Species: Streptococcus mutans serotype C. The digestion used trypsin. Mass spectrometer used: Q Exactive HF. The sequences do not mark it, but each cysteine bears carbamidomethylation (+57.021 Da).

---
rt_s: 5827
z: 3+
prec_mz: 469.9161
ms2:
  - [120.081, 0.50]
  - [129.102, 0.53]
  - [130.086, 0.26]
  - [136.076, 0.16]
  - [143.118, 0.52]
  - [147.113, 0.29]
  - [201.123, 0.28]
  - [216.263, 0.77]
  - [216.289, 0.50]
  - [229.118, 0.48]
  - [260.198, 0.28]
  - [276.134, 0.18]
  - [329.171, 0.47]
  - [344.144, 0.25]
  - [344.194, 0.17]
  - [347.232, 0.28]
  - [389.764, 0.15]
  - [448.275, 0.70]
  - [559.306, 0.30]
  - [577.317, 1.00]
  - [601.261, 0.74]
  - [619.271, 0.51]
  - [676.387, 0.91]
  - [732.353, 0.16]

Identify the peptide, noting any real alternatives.
QFLDDIVETSLK
Probability correct: 99%
Not ruled out: n/a

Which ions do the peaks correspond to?
577.317	y5
676.387	y6
601.261	b5-H2O
448.275	y4
129.102	y1-H2O
619.271	b5
120.081	F immonium
229.118	int LD
559.306	y5-H2O
147.113	y1
260.198	y2
201.123	int SL
347.232	y3
130.086	y1-NH3
344.144	int LDD
276.134	b2
732.353	b6

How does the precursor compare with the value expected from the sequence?
We calculate m/z 469.9170, so the error is -2.0 ppm.